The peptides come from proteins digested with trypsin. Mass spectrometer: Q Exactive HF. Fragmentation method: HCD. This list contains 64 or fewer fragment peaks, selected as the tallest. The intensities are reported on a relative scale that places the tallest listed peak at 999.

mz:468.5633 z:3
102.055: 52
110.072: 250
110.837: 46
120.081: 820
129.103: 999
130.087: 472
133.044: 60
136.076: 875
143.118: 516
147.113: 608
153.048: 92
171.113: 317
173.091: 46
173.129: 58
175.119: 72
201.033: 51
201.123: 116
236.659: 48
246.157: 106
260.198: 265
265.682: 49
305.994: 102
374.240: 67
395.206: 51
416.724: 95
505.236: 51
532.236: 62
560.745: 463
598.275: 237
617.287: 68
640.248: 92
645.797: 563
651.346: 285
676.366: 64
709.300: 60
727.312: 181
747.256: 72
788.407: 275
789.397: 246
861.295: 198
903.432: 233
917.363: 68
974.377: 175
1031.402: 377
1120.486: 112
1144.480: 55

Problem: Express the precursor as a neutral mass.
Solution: 1402.668 Da, which is the difference m/z − 1.00728 multiplied by 3.

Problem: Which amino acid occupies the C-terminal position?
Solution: Residue: lysine (K).

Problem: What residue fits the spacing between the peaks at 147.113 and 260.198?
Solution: Between the peaks lies a gap of 113.085, matching leucine or isoleucine (L/I), for which the residue mass is 113.084.

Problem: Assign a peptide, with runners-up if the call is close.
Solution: IGLGC[+57.0215]DHGGYNLK
Confidence in the match: confident, 99%
Competing matches: none in contention

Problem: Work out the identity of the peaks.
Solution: 110.072 is Imm-H; 129.103 is y1-H2O; 130.087 is y1-NH3; 133.044 is Imm-C(cam); 136.076 is Imm-Y; 143.118 is a2; 147.113 is y1; 171.113 is b2; 260.198 is y2; 374.240 is y3; 532.236 is y9^2; 560.745 is y10^2; 617.287 is y11^2; 645.797 is y12^2; 651.346 is y6; 788.407 is y7; 903.432 is y8; 1120.486 is y10; 1144.480 is b11